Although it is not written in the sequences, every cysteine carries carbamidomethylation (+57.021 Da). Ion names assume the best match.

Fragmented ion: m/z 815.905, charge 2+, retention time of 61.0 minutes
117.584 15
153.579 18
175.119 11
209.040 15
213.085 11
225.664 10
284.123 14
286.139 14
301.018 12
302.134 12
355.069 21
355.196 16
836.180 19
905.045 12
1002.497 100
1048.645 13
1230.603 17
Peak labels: {"y1": 175.119, "y8": 1002.497, "y10": 1230.603, "b3": 302.134, "b2-18": 213.085, "b3-18": 284.123, "AVD internal": 286.139}
Interpretation: ETAVDIPEQVCITR
Certainty: probable, 90%
Modifications: only the fixed ones
Calculated monoisotopic mass: 1629.8032 Da
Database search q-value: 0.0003
Protein's organism: Nitrospira moscoviensis

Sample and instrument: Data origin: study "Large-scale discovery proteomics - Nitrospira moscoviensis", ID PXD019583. In terms of species, the sample is from Nitrospira moscoviensis. Recorded for this sample: run type: fraction series; strain: M-1; genome: NZ_CP011801.1; material: cells; medium: NOB mineral salts medium with nitrite; setting: membrane bioreactor, steady state; extract: soluble protein fraction, high pH reversed-phase fractionated; fraction: high pH fraction 8. Proteolysis was carried out with trypsin. Instrument of acquisition: Q Exactive.